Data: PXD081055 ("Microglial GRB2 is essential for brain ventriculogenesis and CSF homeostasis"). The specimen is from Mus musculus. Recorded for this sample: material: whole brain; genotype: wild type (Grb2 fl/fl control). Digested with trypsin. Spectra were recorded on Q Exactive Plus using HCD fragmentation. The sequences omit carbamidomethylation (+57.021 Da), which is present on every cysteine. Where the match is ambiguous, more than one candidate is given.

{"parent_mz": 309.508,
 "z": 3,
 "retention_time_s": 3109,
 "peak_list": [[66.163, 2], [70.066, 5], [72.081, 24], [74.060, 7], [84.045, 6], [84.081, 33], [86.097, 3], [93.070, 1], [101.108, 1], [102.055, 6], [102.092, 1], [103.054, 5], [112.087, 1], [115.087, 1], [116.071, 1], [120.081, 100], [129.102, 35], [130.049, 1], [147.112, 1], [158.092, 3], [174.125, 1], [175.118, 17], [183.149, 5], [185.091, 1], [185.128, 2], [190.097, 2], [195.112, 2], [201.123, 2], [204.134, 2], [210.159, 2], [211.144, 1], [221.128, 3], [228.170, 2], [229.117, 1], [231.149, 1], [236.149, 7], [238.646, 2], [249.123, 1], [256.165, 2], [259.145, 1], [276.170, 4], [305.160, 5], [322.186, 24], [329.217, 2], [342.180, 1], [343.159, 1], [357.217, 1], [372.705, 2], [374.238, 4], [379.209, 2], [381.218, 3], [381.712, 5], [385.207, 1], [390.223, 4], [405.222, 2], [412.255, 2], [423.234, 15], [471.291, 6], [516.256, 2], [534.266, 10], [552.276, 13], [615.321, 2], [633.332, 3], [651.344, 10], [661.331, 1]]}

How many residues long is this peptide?
Peptide length = 7 residues.

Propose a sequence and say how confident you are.
  FKVETFR [secure, 99%]

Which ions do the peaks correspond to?
* 72.081 = immonium V
* 74.060 = immonium T
* 84.045 = immonium E-H2O
* 84.081 = immonium K-NH3
* 101.108 = immonium K
* 102.055 = immonium E
* 112.087 = immonium R-NH3
* 120.081 = immonium F
* 158.092 = y1-NH3
* 175.118 = y1
* 201.123 = int VE-CO
* 221.128 = int TF-CO
* 228.170 = int KV
* 229.117 = int VE
* 249.123 = int TF
* 259.145 = b2-NH3
* 276.170 = b2
* 305.160 = y2-NH3
* 322.186 = y2
* 381.218 = y6-H2O²⁺
* 381.712 = y6-NH3²⁺
* 390.223 = y6²⁺
* 405.222 = y3-H2O
* 423.234 = y3
* 534.266 = y4-H2O
* 552.276 = y4
* 633.332 = y5-H2O
* 651.344 = y5

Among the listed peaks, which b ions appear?
b2.

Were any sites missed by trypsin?
Yes, 1: after K2.

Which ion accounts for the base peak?
m/z 120.081: immonium F, the immonium ion of phenylalanine.

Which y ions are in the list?
y1, y2, y3, y4, y5 and y6.